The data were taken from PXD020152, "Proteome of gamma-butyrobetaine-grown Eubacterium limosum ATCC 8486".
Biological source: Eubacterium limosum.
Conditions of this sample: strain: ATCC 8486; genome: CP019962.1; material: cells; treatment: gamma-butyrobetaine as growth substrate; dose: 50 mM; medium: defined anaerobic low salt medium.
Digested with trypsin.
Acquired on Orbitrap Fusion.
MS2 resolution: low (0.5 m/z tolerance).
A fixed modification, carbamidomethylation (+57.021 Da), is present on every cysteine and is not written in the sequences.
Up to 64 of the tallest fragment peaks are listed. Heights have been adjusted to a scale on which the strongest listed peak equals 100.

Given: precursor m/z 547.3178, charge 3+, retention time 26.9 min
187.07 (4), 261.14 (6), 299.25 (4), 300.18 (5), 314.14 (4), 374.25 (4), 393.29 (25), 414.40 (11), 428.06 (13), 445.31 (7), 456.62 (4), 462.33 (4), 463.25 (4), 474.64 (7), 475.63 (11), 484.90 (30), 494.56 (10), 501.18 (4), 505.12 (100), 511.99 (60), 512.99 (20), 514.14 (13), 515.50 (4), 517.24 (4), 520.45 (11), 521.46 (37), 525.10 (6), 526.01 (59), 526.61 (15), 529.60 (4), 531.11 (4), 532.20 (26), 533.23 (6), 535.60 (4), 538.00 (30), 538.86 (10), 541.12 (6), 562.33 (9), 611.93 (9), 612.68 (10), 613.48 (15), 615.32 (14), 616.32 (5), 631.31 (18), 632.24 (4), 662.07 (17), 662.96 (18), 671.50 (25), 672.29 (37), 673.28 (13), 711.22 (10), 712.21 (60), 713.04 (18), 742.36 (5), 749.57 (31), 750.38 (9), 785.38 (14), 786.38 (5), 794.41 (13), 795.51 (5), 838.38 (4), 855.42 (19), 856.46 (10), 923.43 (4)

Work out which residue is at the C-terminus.
Lysine, written K.

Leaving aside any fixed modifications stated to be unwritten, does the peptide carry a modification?
No, there is none to report.

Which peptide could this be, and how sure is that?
{"AAGVDSKLIIGGNPVTK": "99%"}

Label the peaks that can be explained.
[(615.32, "y(6)"), (672.29, "y(7)"), (785.38, "y(8)"), (393.29, "y(8)++"), (671.50, "y(13)++"), (749.57, "y(15)++"), (299.25, "b(4)"), (501.18, "b(6)"), (742.36, "b(8)"), (855.42, "b(9)"), (428.06, "b(9)++"), (484.90, "b(10)++"), (616.32, "y(6) iso1"), (673.28, "y(7) iso1"), (786.38, "y(8) iso1"), (856.46, "b(9) iso1")]

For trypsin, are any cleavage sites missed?
The count is 1, after K7.

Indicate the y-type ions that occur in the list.
y6, y7, y8, y13 and y15.